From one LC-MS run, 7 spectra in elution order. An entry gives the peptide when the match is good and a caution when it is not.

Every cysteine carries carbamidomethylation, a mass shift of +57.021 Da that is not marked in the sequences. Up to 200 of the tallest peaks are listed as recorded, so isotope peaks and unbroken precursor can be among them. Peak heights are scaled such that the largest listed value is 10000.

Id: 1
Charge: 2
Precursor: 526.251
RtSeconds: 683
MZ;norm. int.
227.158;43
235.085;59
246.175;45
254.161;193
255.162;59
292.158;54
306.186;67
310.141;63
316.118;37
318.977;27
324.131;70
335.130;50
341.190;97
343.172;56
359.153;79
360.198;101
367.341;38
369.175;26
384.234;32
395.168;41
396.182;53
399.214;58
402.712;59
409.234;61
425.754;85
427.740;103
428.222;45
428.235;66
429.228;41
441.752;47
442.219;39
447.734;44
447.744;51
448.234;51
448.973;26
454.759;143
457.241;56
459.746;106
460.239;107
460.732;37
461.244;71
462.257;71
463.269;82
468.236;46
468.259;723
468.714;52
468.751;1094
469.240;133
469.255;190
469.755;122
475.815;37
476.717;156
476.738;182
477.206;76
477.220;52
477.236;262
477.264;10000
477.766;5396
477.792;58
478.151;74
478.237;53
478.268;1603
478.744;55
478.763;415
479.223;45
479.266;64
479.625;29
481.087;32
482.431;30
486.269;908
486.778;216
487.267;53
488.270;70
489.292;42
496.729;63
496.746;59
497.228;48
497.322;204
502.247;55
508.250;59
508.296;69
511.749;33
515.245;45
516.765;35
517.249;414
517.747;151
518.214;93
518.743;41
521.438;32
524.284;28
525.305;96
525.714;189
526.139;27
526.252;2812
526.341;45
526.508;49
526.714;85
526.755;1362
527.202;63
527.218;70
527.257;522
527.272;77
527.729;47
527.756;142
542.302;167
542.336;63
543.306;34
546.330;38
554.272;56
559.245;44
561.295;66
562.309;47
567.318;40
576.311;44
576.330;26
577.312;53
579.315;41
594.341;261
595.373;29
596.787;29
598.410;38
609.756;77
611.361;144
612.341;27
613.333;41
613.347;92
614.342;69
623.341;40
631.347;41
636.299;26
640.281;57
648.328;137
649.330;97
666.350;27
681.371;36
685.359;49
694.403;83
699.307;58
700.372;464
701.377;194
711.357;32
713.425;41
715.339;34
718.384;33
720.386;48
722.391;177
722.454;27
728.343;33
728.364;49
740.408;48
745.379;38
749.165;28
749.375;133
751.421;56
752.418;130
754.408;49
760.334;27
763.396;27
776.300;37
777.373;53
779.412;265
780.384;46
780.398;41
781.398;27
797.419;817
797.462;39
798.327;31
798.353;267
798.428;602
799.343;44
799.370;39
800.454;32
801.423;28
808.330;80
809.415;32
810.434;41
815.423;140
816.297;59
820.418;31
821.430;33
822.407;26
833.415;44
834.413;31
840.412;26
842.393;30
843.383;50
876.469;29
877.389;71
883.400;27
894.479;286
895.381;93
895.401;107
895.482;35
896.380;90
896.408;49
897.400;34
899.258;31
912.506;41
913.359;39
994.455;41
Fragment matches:
| m/z | ion |
|---|---|
| 360.20 | y3 +QGR |
| 640.28 | y5 +LS(ph) |
| 798.35 | y7 +SA |
| 895.40 | y8 +P |
| 254.16 | b2 +RP |
| 341.19 | b3 +S |
| 877.39 | b8 |
| 343.17 | y3-17 |
| 542.30 | y5-98 |
| 613.35 | y6-98 |
| 700.37 | y7-98 |
| 797.42 | y8-98 |
| 399.21 | y8-98^2 |
| 508.30 | b5-17 |
| 594.34 | b6-98 |
| 722.39 | b7-98 |
| 779.41 | b8-98 |
| 477.26 | prec-98^2 |
| 517.25 | prec-18^2 |
| 526.25 | prec^2 |
| 255.16 | b2 isotope |
| 477.77 | prec-98^2 isotope |
| 517.75 | prec-18^2 isotope |
| 543.31 | y5-98 isotope |
| 701.38 | y7-98 isotope |
| 896.41 | y8 isotope |
Candidate: RPSALS(ph)QGR (90%); or RPS(ph)ALSQGR (10%)
The fragments leave the site open.
PTMs: phosphorylation on S6
Matched intensity: 56%
Residues the ladder does not order: L5-S6, Q7-G8

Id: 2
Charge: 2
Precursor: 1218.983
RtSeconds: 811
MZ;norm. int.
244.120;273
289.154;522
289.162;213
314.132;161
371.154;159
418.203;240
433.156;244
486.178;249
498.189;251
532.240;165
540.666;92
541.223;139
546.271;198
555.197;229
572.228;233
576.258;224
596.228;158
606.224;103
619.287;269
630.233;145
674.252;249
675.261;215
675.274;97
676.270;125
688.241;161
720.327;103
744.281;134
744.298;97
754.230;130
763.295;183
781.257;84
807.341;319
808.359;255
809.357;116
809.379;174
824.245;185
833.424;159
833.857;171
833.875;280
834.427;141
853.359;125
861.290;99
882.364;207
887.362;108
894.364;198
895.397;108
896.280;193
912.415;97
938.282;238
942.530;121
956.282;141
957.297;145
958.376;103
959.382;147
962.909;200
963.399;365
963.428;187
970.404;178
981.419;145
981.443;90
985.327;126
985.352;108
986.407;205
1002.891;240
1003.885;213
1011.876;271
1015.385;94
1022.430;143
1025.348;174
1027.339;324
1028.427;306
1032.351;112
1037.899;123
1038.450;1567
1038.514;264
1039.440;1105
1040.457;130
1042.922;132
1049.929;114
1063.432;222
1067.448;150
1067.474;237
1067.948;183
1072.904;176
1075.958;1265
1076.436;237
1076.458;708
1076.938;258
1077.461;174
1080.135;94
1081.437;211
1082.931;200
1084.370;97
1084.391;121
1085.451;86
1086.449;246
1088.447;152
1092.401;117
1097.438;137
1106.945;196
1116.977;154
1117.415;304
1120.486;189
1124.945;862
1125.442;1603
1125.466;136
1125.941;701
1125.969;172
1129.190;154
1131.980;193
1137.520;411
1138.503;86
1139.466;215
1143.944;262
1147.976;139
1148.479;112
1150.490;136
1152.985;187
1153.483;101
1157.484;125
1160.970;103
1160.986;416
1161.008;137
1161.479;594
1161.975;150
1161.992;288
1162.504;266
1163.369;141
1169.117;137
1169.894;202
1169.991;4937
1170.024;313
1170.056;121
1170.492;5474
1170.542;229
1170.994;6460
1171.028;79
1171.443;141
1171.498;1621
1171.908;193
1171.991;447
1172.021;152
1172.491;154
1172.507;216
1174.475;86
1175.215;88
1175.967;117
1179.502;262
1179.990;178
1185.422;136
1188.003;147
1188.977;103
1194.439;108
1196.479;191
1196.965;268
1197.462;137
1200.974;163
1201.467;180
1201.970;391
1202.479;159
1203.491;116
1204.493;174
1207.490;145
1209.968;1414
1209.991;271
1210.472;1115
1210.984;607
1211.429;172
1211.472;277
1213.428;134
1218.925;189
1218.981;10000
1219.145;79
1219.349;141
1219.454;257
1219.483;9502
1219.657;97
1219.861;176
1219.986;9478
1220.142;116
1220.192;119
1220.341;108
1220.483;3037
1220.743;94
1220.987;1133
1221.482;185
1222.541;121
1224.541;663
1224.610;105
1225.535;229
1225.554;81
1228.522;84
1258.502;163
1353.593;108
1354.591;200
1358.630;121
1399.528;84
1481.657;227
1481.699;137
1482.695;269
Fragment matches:
| m/z | ion |
|---|---|
| 289.16 | y3 +GGR |
| 418.20 | y4 +E |
| 532.24 | y5 +N |
| 619.29 | y6 +S |
| 720.33 | y7 +T |
| 981.42 | y10 +SSS |
| 1038.45 | y11 +G |
| 1137.52 | y12 +V |
| 1224.54 | y13 +S |
| 1353.59 | y14 +E |
| 1481.66 | y15 +K |
| 882.36 | y17^2 +S(ph)D |
| 1076.44 | y21^2 |
| 1124.95 | y22^2 +P |
| 674.25 | b7 |
| 956.28 | b9 +S(ph)D |
| 1084.39 | b10 +K |
| 1213.43 | b11 +E |
| 1399.53 | b13 +SV |
| 963.40 | y10-18 |
| 1120.49 | y12-17 |
| 959.38 | y19-18^2 |
| 962.91 | y20-98^2 |
| 1002.89 | y20-18^2 |
| 1075.96 | y22-98^2 |
| 541.22 | b6-18 |
| 938.28 | b9-18 |
| 986.41 | b10-98 |
| 763.30 | b15-18^2 |
| 1082.93 | b23-98^2 |
| 1185.42 | a11 |
| 1169.99 | prec-98^2 |
| 1209.99 | prec-18^2 |
| 1218.98 | prec^2 |
| 314.13 | internal PES |
| 371.15 | internal PESG |
| 675.26 | b7 isotope |
| 676.27 | b7 2nd isotope |
| 1076.46 | y22-98^2 isotope |
| 1076.94 | y21^2 isotope |
| 1125.44 | y22^2 isotope |
| 1125.94 | y22^2 2nd isotope |
| 1170.49 | prec-98^2 isotope |
| 1170.99 | prec-98^2 2nd isotope |
| 1171.50 | prec-98^2 3rd isotope |
| 1225.54 | y13 isotope |
| 1225.55 | y13 isotope |
Candidate: STPESGDS(ph)DKESVGSSSTSNEGGR (95%)
PTMs: phosphorylation on S8
Matched intensity: 45%
Residues the ladder does not order: S1-T2, E4-D7, S8-D9, G22-R24

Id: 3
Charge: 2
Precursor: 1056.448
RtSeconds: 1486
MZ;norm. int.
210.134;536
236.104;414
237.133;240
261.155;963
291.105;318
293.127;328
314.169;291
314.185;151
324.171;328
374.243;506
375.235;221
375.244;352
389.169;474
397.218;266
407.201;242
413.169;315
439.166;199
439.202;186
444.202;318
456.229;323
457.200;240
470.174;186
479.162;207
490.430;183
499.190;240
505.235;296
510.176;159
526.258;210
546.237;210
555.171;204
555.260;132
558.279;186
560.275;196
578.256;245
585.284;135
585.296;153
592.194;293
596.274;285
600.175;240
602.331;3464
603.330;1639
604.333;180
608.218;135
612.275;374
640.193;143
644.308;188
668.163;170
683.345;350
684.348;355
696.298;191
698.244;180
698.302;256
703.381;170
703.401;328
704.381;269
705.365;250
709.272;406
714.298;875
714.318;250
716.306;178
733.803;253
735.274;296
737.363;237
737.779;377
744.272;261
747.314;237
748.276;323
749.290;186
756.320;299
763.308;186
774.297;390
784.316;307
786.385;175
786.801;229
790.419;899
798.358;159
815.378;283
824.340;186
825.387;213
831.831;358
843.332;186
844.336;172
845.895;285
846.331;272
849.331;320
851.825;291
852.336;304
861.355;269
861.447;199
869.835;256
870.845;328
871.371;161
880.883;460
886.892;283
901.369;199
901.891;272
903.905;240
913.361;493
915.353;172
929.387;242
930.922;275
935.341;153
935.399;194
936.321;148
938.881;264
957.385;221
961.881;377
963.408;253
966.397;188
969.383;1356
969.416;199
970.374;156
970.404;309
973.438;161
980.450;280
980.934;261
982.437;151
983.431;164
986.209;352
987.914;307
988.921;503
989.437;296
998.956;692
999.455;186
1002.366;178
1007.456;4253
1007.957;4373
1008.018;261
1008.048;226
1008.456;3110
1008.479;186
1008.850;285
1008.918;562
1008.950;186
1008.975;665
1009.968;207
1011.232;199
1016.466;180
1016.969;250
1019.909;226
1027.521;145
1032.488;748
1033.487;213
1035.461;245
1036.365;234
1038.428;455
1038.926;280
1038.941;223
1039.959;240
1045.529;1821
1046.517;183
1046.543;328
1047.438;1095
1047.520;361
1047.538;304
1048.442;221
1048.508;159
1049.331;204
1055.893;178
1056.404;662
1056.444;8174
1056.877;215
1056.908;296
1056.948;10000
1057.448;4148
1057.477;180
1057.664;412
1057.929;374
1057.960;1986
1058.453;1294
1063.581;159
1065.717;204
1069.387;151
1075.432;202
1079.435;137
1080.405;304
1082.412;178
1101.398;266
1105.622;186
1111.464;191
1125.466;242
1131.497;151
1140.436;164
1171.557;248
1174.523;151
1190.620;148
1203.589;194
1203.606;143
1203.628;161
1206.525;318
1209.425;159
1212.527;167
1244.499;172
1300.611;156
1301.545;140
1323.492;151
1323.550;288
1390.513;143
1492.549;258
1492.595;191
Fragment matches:
| m/z | ion |
|---|---|
| 261.16 | y2 +NK |
| 374.24 | y3 +I |
| 602.33 | y5 +PM |
| 703.38 | y6 +T |
| 790.42 | y7 +S |
| 861.45 | y8 +A |
| 1045.53 | y10 +PS |
| 1212.53 | y11 +S(ph) |
| 987.91 | y19^2 |
| 237.13 | b2 +HV |
| 324.17 | b3 +S |
| 714.30 | b7 |
| 843.33 | b8 +E |
| 869.84 | b17^2 |
| 585.30 | y5-17 |
| 1027.52 | y10-18 |
| 1171.56 | y12-98 |
| 1300.61 | y13-98 |
| 845.90 | y17-98^2 |
| 929.39 | y18-18^2 |
| 407.20 | b4-18 |
| 696.30 | b7-18 |
| 969.38 | b10-98 |
| 1492.55 | b15-18 |
| 1007.46 | prec-98^2 |
| 1047.44 | prec-18^2 |
| 1056.44 | prec^2 |
| 456.23 | internal PMIN |
| 603.33 | y5 isotope |
| 604.33 | y5 2nd isotope |
| 844.34 | b8 isotope |
| 1007.96 | prec-98^2 isotope |
| 1008.46 | prec-98^2 2nd isotope |
| 1056.95 | prec^2 isotope |
| 1057.45 | prec^2 2nd isotope |
Candidate: HVSTSSDEGS(ph)PSASTPMINK (95%)
PTMs: phosphorylation on S10
Matched intensity: 53%
Residues the ladder does not order: T4-D7, P11-S12, P16-M17, N19-K20

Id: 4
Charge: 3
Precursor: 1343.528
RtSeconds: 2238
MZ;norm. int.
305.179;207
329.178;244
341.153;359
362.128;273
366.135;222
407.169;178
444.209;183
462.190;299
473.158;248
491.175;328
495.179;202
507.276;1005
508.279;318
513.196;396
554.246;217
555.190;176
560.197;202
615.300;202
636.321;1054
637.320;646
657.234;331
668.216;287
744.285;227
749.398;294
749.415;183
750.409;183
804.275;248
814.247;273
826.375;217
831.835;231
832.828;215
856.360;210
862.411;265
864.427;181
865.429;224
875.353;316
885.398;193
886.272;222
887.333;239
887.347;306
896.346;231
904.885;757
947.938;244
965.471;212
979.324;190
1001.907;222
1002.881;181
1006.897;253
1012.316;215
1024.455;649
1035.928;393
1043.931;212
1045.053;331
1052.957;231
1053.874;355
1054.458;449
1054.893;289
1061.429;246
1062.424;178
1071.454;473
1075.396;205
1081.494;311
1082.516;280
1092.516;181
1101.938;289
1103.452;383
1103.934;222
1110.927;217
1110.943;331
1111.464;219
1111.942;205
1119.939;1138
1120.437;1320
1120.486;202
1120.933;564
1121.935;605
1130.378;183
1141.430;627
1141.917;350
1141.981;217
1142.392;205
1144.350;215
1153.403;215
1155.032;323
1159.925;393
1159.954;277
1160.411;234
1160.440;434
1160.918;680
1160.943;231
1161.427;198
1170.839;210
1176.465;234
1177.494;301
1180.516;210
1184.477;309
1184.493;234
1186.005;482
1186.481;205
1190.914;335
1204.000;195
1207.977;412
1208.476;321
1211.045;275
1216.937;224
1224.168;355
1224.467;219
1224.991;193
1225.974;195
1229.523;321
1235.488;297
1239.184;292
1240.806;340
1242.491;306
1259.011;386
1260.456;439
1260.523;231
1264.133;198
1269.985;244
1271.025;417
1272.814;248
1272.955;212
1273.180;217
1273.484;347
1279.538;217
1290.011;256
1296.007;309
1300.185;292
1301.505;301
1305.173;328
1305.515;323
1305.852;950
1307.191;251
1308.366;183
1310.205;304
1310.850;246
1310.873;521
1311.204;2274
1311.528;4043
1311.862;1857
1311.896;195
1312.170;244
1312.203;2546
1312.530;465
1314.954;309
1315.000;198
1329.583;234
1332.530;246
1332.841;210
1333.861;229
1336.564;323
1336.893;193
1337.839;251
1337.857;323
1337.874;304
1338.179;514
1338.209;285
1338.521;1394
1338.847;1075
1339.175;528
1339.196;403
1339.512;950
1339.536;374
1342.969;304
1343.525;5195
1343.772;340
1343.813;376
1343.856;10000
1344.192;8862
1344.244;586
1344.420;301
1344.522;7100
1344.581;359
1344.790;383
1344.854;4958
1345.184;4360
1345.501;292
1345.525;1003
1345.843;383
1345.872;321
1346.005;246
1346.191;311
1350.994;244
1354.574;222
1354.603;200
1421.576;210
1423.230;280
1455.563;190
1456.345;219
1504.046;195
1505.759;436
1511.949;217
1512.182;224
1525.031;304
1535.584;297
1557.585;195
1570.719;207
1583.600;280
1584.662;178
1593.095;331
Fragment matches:
| m/z | ion |
|---|---|
| 305.18 | y3 +ASK |
| 507.28 | y5 +TT |
| 636.32 | y6 +E |
| 749.40 | y7 +L |
| 864.43 | y8 +D |
| 965.47 | y9 +T |
| 1119.94 | y20^2 |
| 329.18 | b3 +TIN |
| 875.35 | b7 |
| 1103.45 | b9 +VE |
| 831.84 | b14^2 |
| 1001.91 | b17^2 +QPD |
| 1184.48 | b20^2 +YDS |
| 1110.94 | y20-18^2 |
| 1290.01 | y23-17^2 |
| 1092.52 | b10-98 |
| 1301.51 | b11-17 |
| 887.33 | b15-17^2 |
| 1224.99 | b21-18^2 |
| 1260.52 | b22-18^2 |
| 1310.87 | prec-98^3 |
| 1337.86 | prec-17^3 |
| 1343.53 | prec^3 |
| 508.28 | y5 isotope |
| 637.32 | y6 isotope |
| 1120.44 | y20^2 isotope |
| 1120.93 | y20^2 2nd isotope |
| 1311.20 | prec-98^3 isotope |
| 1311.53 | prec-98^3 2nd isotope |
| 1311.86 | prec-98^3 3rd isotope |
| 1343.86 | prec^3 isotope |
| 1344.19 | prec^3 2nd isotope |
| 1344.52 | prec^3 3rd isotope |
Candidate: TINNQHS(ph)VESQDNDQPDYDSVAS(ph)DEDTDLETTASK (30%); or TINNQHS(ph)VESQDNDQPDYDS(ph)VASDEDTDLETTASK (20%); or TINNQHS(ph)VESQDNDQPDY(ph)DSVASDEDTDLETTASK (15%); or TINNQHS(ph)VESQDNDQPDYDSVASDEDT(ph)DLETTASK (5%)
The fragments leave the site open.

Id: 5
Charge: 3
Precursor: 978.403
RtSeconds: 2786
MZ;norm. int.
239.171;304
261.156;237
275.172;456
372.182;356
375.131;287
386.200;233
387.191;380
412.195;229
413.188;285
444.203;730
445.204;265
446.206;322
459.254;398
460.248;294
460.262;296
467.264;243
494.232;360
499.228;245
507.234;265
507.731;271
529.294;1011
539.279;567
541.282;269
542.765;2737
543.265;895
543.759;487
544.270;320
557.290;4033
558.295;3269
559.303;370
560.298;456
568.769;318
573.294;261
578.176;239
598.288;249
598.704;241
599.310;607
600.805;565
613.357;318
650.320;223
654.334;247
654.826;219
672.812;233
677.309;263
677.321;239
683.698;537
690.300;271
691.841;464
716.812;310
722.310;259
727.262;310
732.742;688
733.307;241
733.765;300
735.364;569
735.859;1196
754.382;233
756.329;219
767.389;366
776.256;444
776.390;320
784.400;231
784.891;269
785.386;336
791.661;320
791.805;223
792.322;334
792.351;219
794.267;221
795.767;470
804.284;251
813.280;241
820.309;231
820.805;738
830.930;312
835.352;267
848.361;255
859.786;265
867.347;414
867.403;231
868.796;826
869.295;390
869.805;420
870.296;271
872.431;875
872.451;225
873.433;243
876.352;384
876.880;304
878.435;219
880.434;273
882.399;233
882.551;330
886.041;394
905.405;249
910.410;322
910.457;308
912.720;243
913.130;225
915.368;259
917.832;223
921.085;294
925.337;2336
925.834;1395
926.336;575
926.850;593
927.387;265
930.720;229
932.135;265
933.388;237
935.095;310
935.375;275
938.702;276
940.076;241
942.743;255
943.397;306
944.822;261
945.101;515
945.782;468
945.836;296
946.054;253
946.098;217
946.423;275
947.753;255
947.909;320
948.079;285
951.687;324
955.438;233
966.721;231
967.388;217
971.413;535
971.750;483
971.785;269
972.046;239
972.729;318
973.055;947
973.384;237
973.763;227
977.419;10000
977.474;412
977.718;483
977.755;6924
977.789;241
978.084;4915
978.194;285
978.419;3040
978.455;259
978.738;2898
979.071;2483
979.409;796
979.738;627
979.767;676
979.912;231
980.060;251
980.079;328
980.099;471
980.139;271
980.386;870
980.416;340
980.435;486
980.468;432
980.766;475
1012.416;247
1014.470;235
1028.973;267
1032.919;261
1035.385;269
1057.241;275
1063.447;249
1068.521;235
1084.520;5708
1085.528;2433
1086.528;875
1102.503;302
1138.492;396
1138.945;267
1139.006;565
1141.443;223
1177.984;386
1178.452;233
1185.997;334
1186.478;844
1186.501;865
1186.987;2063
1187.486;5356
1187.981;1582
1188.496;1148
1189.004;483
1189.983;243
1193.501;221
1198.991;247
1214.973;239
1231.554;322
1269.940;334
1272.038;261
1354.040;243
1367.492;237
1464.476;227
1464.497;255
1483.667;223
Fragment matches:
| m/z | ion |
|---|---|
| 275.17 | y3 +AGK |
| 459.25 | y5 +PS |
| 573.29 | y6 +N |
| 872.43 | y9 +PTT |
| 494.23 | y10^2 +D |
| 1084.52 | y11 +P |
| 542.77 | y11^2 |
| 599.31 | y12^2 +L |
| 691.84 | y14^2 +GQ |
| 735.36 | y15^2 +S |
| 784.89 | y16^2 +V |
| 1464.48 | b13 |
| 654.33 | y13-18^2 |
| 654.83 | y13-17^2 |
| 776.39 | y16-17^2 |
| 578.18 | b5-18 |
| 972.73 | prec-17^3 |
| 372.18 | internal VSGQ |
| 386.20 | internal SGQL |
| 543.27 | y11^2 isotope |
| 785.39 | y16^2 isotope |
| 873.43 | y9 isotope |
| 1085.53 | y11 isotope |
| 1086.53 | y11 2nd isotope |
Candidate: EEGS(ph)LS(ph)DTEADAVSGQLPDPTTNPSAGK (50%); or EEGS(ph)LSDT(ph)EADAVSGQLPDPTTNPSAGK (20%); or EEGSLS(ph)DT(ph)EADAVSGQLPDPTTNPSAGK (10%)
The fragments leave the site open.

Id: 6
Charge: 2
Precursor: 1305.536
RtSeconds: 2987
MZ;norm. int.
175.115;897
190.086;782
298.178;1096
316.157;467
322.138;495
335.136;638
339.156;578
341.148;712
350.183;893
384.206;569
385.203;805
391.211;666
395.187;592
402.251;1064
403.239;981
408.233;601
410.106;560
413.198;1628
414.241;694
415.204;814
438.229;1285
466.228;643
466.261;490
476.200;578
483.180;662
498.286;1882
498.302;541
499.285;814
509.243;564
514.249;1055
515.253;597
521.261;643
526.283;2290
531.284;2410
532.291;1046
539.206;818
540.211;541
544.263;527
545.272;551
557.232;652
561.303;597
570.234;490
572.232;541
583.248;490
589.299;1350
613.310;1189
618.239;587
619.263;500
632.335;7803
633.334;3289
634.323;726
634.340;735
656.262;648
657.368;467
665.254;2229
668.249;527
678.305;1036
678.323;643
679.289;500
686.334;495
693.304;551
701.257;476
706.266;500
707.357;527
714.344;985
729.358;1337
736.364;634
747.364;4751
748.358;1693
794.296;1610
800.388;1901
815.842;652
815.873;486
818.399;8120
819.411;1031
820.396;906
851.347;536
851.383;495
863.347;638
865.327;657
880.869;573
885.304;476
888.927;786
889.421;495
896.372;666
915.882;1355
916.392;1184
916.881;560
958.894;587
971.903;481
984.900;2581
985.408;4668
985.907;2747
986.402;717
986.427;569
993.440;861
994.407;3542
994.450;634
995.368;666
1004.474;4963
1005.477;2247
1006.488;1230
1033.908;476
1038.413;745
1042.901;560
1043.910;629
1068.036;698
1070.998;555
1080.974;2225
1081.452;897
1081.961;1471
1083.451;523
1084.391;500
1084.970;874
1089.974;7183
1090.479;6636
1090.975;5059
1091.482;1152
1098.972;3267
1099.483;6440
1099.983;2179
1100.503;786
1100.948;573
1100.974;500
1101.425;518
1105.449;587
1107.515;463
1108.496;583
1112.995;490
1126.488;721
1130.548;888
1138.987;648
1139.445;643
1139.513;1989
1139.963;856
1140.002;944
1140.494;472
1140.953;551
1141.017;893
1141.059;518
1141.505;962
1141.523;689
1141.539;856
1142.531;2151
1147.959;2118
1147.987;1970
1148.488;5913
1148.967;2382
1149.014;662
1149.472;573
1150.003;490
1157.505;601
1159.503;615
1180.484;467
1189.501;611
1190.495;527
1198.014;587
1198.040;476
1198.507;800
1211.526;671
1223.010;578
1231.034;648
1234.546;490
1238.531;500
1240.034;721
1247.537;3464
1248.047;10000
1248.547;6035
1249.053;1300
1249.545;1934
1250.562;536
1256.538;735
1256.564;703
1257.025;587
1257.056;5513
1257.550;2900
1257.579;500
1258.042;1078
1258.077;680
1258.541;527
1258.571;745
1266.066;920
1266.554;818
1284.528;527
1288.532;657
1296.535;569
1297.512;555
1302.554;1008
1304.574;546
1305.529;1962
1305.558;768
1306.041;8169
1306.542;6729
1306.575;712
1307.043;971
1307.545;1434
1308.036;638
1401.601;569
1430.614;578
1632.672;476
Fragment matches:
| m/z | ion |
|---|---|
| 175.12 | y1 +R |
| 402.25 | y3 +LN |
| 531.28 | y4 +E |
| 632.34 | y5 +T |
| 747.36 | y6 +D |
| 818.40 | y7 +A |
| 1004.47 | y8 +W |
| 1141.54 | y9 +H |
| 1430.61 | y11 +EC |
| 815.84 | y13^2 +EA |
| 915.88 | y15^2 +AE |
| 1042.90 | y17^2 +SS(ph) |
| 1147.96 | y19^2 +PL |
| 413.20 | b4 |
| 526.28 | b5 +L |
| 613.31 | b6 +S |
| 851.35 | b8 +S(ph)A |
| 1180.48 | b11 +EEA |
| 514.25 | y4-17 |
| 729.36 | y6-18 |
| 800.39 | y7-18 |
| 1284.53 | y10-17 |
| 1033.91 | y17-18^2 |
| 1098.97 | y19-98^2 |
| 1139.45 | y19-17^2 |
| 1148.49 | y20-98^2 |
| 395.19 | b4-18 |
| 1211.53 | b12-98 |
| 385.20 | a4 |
| 498.29 | a5 |
| 1256.56 | prec-98^2 |
| 1296.54 | prec-18^2 |
| 1305.53 | prec^2 |
| 499.29 | a5 isotope |
| 515.25 | y4-17 isotope |
| 532.29 | y4 isotope |
| 633.33 | y5 isotope |
| 634.34 | y5 2nd isotope |
| 1005.48 | y8 isotope |
| 1006.49 | y8 2nd isotope |
| 1099.48 | y19-98^2 isotope |
| 1099.98 | y19-98^2 2nd isotope |
Candidate: TDVPLSS(ph)AEEAECHWADTELNR (85%); or TDVPLS(ph)SAEEAECHWADTELNR (15%)
The fragments leave the site open.
PTMs: phosphorylation on S7
Matched intensity: 31%
Residues the ladder does not order: T1-V3, E10-A11, E12-C13, L20-N21

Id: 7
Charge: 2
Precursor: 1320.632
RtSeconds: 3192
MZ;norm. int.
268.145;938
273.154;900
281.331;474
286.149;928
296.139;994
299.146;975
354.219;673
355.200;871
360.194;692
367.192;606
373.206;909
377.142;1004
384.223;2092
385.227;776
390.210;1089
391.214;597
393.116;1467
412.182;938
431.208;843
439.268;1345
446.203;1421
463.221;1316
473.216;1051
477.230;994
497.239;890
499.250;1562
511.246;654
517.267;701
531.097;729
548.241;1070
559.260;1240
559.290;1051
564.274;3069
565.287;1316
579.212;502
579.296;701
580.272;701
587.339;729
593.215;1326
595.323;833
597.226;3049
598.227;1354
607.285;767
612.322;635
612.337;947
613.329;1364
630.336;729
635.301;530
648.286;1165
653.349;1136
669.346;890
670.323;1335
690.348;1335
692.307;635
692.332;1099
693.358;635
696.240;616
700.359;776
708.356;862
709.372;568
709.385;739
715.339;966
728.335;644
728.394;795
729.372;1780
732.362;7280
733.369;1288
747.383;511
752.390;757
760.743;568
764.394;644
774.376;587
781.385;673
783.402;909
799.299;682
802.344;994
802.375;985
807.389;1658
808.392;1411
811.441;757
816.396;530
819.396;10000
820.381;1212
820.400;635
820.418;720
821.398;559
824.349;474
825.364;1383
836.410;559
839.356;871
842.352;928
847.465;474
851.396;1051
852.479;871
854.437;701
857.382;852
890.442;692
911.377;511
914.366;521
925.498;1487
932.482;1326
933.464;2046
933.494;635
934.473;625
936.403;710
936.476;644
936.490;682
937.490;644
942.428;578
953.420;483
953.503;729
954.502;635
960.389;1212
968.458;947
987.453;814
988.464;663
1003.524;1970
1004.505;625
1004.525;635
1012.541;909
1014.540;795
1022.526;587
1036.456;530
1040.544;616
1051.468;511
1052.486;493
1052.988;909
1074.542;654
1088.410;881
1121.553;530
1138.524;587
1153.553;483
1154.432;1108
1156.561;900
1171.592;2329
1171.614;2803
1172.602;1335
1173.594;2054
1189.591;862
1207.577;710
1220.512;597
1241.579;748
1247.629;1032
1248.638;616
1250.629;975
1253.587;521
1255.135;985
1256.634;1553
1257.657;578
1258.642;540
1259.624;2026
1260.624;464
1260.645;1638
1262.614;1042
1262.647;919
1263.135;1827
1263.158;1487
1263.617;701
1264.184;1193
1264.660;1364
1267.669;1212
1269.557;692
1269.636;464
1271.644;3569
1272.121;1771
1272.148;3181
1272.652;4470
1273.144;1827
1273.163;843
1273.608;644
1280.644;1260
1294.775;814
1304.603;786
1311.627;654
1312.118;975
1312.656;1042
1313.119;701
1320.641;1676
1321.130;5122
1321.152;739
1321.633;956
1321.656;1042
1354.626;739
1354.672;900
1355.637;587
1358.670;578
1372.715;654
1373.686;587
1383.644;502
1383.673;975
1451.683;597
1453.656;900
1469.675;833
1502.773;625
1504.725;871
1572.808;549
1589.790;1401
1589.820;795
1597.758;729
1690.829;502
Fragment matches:
| m/z | ion |
|---|---|
| 390.21 | y3 +SQR |
| 564.27 | y5 +SS |
| 635.30 | y6 +A |
| 732.36 | y7 +P |
| 819.40 | y8 +S |
| 932.48 | y9 +L |
| 1003.52 | y10 +A |
| 1074.54 | y11 +A |
| 1171.61 | y12 +P |
| 1258.64 | y13 +S |
| 1502.77 | y15 +ML |
| 1589.79 | y16 +S |
| 1022.53 | y20^2 |
| 597.23 | b5 |
| 824.35 | b7 +LN |
| 1051.47 | b9 +QV |
| 1138.52 | b10 +S |
| 1269.56 | b11 +M |
| 1469.68 | b13 +LS |
| 286.15 | y2-17 |
| 715.34 | y7-17 |
| 802.38 | y8-17 |
| 836.41 | y17-17^2 |
| 384.22 | b4-98 |
| 499.25 | b5-98 |
| 579.21 | b5-18 |
| 612.34 | b6-98 |
| 692.31 | b6-18 |
| 854.44 | b8-98 |
| 953.50 | b9-98 |
| 1040.54 | b10-98 |
| 1171.59 | b11-98 |
| 1451.68 | b13-18 |
| 1271.64 | prec-98^2 |
| 1311.63 | prec-18^2 |
| 1320.64 | prec^2 |
| 385.23 | b4-98 isotope |
| 391.21 | y3 isotope |
| 598.23 | b5 isotope |
| 733.37 | y7 isotope |
| 820.40 | y8 isotope |
| 821.40 | y8 2nd isotope |
| 954.50 | b9-98 isotope |
| 1004.53 | y10 isotope |
| 1172.60 | b11-98 isotope |
| 1272.15 | prec-98^2 isotope |
| 1272.65 | prec-98^2 2nd isotope |
| 1273.14 | prec-98^2 3rd isotope |
| 1273.16 | prec-98^2 3rd isotope |
| 1312.12 | prec-18^2 isotope |
| 1321.15 | prec^2 isotope |
| 1321.66 | prec^2 2nd isotope |
Candidate: KS(ph)SVDLNQVSMLSPAALSPASSSQR (55%); or KSS(ph)VDLNQVSMLSPAALSPASSSQR (40%)
The fragments leave the site open.

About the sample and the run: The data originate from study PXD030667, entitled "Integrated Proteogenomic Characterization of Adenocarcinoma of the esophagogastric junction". The sample was sourced from Homo sapiens. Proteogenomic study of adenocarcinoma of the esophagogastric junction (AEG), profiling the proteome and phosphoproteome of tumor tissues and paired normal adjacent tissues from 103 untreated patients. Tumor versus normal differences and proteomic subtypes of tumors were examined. Proteins were cut into peptides with trypsin. Data acquired on autoflex.